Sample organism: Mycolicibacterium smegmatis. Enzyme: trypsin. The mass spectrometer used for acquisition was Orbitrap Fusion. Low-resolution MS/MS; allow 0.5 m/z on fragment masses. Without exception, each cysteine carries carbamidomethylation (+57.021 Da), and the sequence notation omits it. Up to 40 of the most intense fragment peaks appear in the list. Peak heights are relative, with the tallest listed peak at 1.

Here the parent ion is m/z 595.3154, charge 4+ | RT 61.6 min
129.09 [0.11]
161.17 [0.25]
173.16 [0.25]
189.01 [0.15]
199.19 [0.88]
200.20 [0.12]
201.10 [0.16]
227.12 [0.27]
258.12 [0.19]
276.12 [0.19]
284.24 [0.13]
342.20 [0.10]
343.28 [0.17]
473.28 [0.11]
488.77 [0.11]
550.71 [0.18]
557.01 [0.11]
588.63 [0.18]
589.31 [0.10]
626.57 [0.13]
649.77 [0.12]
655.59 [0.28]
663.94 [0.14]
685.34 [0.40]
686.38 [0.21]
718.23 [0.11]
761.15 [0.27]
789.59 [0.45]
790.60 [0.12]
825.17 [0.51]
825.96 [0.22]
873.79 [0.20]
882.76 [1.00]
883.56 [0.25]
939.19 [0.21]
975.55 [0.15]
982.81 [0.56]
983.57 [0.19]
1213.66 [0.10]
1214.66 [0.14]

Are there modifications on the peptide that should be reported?
No, none.

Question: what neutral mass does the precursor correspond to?
2377.232 Da [(m/z − 1.00728) × 4].

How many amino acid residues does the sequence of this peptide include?
Peptide length = 23 residues.

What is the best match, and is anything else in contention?
LLGMSLDAGGHLTHGFRPNISGK
Confidence: 0.99

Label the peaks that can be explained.
975.55 [y9], 557.01 [y10^2+], 1213.66 [y11], 663.94 [y12^2+], 761.15 [y14^2+], 789.59 [y15^2+], 825.17 [y16^2+], 939.19 [y18^2+], 626.57 [y18^3+], 982.81 [y19^2+], 718.23 [y21^3+], 227.12 [b2], 284.24 [b3], 129.09 [y1-18], 199.19 [a2], 488.77 [y13^3+ or y9^2+], 655.59 [y19^3+ or y12-17^2+], 882.76 [y17^2+ or b17^2+]

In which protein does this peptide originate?
Serine hydroxymethyltransferase (glyA, A0R2V7), residues 174 to 196.